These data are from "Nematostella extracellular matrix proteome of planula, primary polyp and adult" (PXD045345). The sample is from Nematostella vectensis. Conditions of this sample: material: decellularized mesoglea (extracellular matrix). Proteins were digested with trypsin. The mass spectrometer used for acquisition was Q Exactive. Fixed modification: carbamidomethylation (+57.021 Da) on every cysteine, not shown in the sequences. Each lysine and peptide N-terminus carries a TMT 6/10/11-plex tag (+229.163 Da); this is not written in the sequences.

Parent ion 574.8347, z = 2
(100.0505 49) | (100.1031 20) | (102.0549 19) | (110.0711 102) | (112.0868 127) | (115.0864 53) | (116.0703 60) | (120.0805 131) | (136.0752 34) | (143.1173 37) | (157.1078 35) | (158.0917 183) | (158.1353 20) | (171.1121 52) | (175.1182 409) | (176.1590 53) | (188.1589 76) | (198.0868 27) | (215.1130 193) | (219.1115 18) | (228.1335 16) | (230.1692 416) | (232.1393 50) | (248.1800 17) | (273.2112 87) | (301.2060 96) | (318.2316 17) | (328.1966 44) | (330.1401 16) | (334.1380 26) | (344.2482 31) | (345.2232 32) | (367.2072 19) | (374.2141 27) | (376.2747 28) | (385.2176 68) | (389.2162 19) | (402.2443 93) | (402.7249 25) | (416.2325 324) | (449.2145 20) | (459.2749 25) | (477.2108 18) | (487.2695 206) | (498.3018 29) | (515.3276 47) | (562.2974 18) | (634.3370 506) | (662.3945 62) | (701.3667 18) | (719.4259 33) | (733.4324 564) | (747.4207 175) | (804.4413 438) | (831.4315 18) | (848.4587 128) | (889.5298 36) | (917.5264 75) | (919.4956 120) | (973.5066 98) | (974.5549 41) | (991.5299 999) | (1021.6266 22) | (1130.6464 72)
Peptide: ADAFIGLGR
Chance of being right: 99%
Molecular formula: C49[13C]4H86N13[15N]O14; Calculated monoisotopic mass: 1147.6552 Da; Precursor mass error: -0.3 ppm; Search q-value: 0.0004; From protein: Cell adhesion molecule-related/down-regulated by oncogenes (V9GVF2); Stretches of unproven order: none
Ion assignments: 733.4324 y7, 634.3370 b4, 804.4413 b6, 230.1692 tag ion, 175.1182 y1, 416.2325 b2, 487.2695 b3, 215.1130 y2-NH3, 158.0917 y1-NH3, 747.4207 b5, 120.0805 imm F, 848.4587 y8, 112.0868 imm R-NH3, 301.2060 b1, 402.2443 y4, 273.2112 a1, 917.5264 b7, 385.2176 y4-NH3, 662.3945 y6, 171.1121 internal-IG, 232.1393 y2, 515.3276 y5, 328.1966 y3-NH3, 974.5549 b8, 143.1173 internal-IG-CO, 889.5298 a7, 157.1078 y1-H2O, 719.4259 a5, 345.2232 y3, 498.3018 y5-NH3, 334.1380 internal-DAF, 459.2749 a3, 389.2162 internal-AFIG, 831.4315 y8-NH3, 219.1115 internal-AF, 228.1335 internal-GLG